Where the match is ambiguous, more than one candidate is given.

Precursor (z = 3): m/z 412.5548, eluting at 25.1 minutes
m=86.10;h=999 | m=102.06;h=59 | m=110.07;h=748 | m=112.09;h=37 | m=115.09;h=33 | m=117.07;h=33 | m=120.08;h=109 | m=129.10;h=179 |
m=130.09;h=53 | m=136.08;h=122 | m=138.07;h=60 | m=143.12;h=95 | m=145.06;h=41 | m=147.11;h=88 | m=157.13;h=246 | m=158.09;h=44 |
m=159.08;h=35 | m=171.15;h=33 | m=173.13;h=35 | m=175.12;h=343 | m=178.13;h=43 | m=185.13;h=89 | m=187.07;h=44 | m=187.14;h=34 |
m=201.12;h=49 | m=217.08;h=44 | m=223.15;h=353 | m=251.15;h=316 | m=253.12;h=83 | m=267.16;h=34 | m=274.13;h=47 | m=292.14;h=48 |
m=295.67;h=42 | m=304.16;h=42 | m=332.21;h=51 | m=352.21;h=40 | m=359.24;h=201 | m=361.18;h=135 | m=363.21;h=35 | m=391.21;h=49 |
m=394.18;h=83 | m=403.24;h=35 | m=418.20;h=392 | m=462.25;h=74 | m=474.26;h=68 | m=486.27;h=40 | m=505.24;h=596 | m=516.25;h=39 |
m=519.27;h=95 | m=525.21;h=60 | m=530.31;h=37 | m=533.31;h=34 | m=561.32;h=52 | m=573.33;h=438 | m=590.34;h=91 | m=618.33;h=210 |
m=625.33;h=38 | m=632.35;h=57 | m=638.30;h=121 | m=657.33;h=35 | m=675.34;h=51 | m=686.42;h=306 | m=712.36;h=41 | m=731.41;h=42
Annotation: 175.12 [y1 +R], 304.16 [y2 +E], 361.18 [y3 +G], 418.20 [y4 +G], 505.24 [y5 +S], 253.12 [y5²⁺], 675.34 [y7 +GL], 292.14 [b3 +GPH], 391.21 [b4 +V], 462.25 [b5 +A], 561.32 [b6 +V], 618.33 [b7 +G], 731.41 [b8 +L], 158.09 [y1-NH3], 657.33 [y7-H2O], 274.13 [b3-H2O], 363.21 [a4], 533.31 [a6], 590.34 [a7], 117.07 [internal SG-CO], 145.06 [internal SG], 159.08 [internal GE-CO], 173.13 [internal LS-CO], 187.07 [internal GE], 201.12 [internal LS], 86.10 [imm L/I], 102.06 [imm E], 110.07 [imm H], 112.09 [imm R-NH3]
Match: GPHVAVGLSGGER (99%)
Chemical formula: C52H86N18O17; Explained intensity: 55%; Organism: Toxoplasma gondii; Neutral mass: 1234.643 Da

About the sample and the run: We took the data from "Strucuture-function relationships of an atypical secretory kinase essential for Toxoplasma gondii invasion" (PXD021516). The biological material was derived from Toxoplasma gondii GT1. Enzyme used for proteolysis: trypsin. Mass spectrometer used: Q Exactive Plus.